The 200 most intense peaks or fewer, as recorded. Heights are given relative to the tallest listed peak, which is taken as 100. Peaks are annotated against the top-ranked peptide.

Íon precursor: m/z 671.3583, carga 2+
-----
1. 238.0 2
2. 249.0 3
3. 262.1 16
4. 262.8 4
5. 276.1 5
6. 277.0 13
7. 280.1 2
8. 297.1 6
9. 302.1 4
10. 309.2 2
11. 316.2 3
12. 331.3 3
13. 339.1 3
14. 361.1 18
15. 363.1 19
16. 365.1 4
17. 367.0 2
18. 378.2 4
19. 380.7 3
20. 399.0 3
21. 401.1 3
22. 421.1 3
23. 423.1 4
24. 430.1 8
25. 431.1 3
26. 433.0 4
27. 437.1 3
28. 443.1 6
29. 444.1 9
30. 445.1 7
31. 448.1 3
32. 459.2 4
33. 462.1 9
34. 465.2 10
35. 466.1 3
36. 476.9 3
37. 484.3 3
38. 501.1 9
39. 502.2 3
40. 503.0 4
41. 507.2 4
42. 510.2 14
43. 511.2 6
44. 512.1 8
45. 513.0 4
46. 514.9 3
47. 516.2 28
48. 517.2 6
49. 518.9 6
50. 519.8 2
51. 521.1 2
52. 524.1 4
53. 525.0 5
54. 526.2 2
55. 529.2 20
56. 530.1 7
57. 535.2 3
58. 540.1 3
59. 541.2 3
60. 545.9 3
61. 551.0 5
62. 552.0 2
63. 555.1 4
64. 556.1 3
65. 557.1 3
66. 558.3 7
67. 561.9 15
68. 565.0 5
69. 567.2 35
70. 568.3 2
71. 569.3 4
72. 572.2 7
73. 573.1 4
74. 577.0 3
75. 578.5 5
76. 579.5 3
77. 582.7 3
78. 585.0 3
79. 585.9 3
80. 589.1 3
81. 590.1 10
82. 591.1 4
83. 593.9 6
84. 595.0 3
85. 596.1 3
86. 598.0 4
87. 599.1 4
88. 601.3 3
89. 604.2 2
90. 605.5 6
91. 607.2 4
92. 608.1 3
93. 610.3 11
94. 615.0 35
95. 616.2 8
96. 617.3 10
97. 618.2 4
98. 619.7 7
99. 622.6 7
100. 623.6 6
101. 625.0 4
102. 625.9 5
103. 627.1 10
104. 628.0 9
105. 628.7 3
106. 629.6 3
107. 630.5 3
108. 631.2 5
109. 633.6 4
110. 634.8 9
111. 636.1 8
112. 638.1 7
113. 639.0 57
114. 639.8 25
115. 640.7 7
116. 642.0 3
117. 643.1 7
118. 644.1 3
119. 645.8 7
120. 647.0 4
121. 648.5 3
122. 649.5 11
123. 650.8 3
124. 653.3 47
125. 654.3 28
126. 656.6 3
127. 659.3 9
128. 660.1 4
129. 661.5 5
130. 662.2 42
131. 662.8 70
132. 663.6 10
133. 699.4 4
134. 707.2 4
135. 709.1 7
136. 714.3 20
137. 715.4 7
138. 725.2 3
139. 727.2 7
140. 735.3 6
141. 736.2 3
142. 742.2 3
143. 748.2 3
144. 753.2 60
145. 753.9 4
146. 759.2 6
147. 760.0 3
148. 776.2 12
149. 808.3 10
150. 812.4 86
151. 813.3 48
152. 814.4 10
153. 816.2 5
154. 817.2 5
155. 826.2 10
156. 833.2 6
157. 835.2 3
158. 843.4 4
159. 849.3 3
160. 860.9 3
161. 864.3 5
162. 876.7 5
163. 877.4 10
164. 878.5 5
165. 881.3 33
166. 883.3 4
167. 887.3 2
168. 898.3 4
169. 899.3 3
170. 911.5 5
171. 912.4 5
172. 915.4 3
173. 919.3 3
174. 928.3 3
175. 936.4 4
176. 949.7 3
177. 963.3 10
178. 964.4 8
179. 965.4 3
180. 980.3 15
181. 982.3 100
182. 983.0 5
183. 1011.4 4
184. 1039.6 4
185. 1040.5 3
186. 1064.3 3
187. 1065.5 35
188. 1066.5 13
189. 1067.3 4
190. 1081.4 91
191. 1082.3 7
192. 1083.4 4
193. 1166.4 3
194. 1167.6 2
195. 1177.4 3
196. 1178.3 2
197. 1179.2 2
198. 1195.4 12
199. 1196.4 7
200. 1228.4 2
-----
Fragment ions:
y4 459.2
y5 +G 516.2
y7 +VV 714.3
y8 +Y 877.4
y9 +S 964.4
y10 +T 1065.5
b2 +IM(+31.99) 277.0
b4 +TS 465.2
b6 +YV 727.2
b7 +V 826.2
b8 +G 883.3
b9 +Q 1011.4
b11 +AL 1195.4
b5-H2O 610.3
b7-H2O 808.3
a2 249.0
a4 437.1
precursor-H2O^2 662.2
b4 13C 466.1
y5 13C 517.2
y7 13C 715.4
y8 13C 878.5
y9 13C 965.4
y10 13C 1066.5
b11 13C 1196.4
Plausible peptides:
1) IM(+31.99)TSYVVGQALK [85%]
Modifications: dioxidation on M2
Elemental formula: C59H100N14O19S
Calculated monoisotopic mass: 1340.7010 Da
Bonds covered: 9 of 11
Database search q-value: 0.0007
Source protein: D-alanyl-D-alanine carboxypeptidase DacC (dacC, P08506)
Protein positions: 70-81
Organism: Escherichia coli
Observed mass: 1340.702 Da

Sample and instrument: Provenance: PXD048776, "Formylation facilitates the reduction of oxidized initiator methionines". The specimen is from Escherichia coli. The enzyme used for digestion was trypsin. MS2 fragmentation method: CID. Expect fragment mass errors of up to 0.5 m/z.